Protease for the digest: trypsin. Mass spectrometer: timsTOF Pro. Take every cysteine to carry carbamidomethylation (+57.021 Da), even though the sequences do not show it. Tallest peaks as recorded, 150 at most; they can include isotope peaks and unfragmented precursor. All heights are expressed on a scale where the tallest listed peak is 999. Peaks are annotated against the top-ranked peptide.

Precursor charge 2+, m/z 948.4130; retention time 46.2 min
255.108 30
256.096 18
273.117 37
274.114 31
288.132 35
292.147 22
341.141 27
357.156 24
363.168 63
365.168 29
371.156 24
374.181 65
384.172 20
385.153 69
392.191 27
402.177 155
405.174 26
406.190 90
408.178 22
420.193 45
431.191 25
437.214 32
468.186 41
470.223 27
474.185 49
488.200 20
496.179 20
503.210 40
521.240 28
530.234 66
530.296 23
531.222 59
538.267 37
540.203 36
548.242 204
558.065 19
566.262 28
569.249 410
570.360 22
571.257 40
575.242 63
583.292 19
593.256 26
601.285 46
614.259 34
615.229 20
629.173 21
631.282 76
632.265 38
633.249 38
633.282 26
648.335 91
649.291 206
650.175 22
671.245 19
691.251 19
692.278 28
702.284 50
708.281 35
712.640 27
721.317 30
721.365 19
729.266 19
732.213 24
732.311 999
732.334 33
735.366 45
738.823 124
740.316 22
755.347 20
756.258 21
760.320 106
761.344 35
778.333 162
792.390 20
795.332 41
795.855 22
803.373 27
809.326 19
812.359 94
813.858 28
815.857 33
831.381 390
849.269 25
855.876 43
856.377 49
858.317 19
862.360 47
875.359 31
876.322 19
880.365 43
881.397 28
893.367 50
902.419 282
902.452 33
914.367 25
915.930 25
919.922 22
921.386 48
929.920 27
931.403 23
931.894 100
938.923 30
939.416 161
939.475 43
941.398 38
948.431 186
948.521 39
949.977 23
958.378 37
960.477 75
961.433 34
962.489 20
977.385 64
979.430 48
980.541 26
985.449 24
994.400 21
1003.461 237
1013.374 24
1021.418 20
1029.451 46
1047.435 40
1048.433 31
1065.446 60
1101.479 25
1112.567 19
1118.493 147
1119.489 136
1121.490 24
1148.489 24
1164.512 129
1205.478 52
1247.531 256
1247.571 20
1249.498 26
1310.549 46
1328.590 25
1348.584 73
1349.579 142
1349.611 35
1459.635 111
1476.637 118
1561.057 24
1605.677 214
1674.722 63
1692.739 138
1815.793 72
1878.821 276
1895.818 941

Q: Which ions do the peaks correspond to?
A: 406.190 -> y3 +CAR | 569.249 -> y4 +Y | 732.311 -> y5 +Y | 831.381 -> y6 +V | 902.419 -> y7 +A | 1003.461 -> y8 +T | 1118.493 -> y9 +D | 1247.531 -> y10 +E | 1348.584 -> y11 +T | 1476.637 -> y12 +Q | 738.823 -> y12 2+ | 812.359 -> y13 2+ +F | 855.876 -> y14 2+ +S | 273.117 -> b3 +GQS | 420.193 -> b4 +F | 548.242 -> b5 +Q | 649.291 -> b6 +T | 778.333 -> b7 +E | 893.367 -> b8 +D | 994.400 -> b9 +T | 1065.446 -> b10 +A | 1164.512 -> b11 +V | 985.449 -> y8-H2O | 1101.479 -> y9-NH3 | 1605.677 -> y13-H2O | 1692.739 -> y14-H2O | 255.108 -> b3-H2O | 256.096 -> b3-NH3 | 402.177 -> b4-H2O | 530.234 -> b5-H2O | 531.222 -> b5-NH3 | 631.282 -> b6-H2O | 632.265 -> b6-NH3 | 760.320 -> b7-H2O | 875.359 -> b8-H2O | 876.322 -> b8-NH3 | 977.385 -> b9-NH3 | 1047.435 -> b10-H2O | 1310.549 -> b12-NH3 | 392.191 -> a4 | 939.416 -> parent-H2O 2+ | 1895.818 -> parent | 363.168 -> int. QSF | 474.185 -> int. QTED | 856.377 -> y14 2+ iso1 | 1048.433 -> b10-H2O iso1 | 1119.489 -> y9 iso1

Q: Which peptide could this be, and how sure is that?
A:
1) GQSFQTEDTAVYYCAR (confidence 99%)

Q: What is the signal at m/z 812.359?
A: Ion: y13 2+. m/z: 812.359. Corresponds to the last 13 residues (FQTEDTAVYYCAR), charge 2+.

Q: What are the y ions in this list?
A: y3, y4, y5, y6, y7, y8, y9, y10, y11, y12, y13 and y14.

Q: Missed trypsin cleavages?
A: Zero.